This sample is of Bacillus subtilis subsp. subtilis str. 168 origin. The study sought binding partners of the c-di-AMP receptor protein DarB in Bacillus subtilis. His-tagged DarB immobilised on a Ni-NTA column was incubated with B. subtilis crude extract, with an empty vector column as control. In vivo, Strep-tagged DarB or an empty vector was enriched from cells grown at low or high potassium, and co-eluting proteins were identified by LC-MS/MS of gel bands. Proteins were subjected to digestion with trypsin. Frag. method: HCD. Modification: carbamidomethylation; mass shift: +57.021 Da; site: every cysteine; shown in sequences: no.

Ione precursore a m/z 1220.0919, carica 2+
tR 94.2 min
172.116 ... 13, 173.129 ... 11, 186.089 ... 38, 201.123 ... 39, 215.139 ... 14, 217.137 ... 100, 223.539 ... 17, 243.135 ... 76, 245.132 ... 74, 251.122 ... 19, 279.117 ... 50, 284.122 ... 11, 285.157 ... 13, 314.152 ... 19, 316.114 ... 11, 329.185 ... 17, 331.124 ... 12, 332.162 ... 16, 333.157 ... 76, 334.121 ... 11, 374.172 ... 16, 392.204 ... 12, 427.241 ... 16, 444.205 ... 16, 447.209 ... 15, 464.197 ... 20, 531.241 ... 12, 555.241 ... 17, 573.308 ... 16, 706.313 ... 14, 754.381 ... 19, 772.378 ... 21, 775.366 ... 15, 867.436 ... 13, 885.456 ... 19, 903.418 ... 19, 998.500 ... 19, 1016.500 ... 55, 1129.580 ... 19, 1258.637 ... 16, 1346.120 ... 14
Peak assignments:
334.121  y3+ +EAD
447.209  y4+ +I
245.132  b2+ +MI
332.162  b3+ +S
573.308  b5+ +LQ
775.366  b7+ +SD
903.418  b8+ +Q
1016.500  b9+ +L
1129.580  b10+ +L
1258.637  b11+ +E
316.114  y3-H2O+
314.152  b3-H2O+
427.241  b4-H2O+
998.500  b9-H2O+
217.137  a2+
173.129  int(IS-CO)
186.089  int(GQ)
201.123  int(IS)
215.139  int(LE-CO)
243.135  int(LE)
251.122  int(FM-CO)
279.117  int(FM)
285.157  int(VGQ)
331.124  int(QSD)
333.157  int(GQF)
374.172  int(MIE)
444.205  int(LQSD)
464.197  int(GQFM)
Proposed peptide: MISLQSDQLLEATVGQFMIEAD
Posterior probability: 90%
Formula: C105H171N25O37S2 | Calculated mass: 2438.1709 Da | Precursor mass error: -0.7 ppm | Matched intensity: 81% | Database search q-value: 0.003 | Source protein: Cyclic di-AMP receptor B (darB, O31698) | Location: 1-22 | Taxon: Bacillus subtilis | Residues the ladder does not order: M1-I2, L4-Q5, S6-D7, A12-M18, E20-D22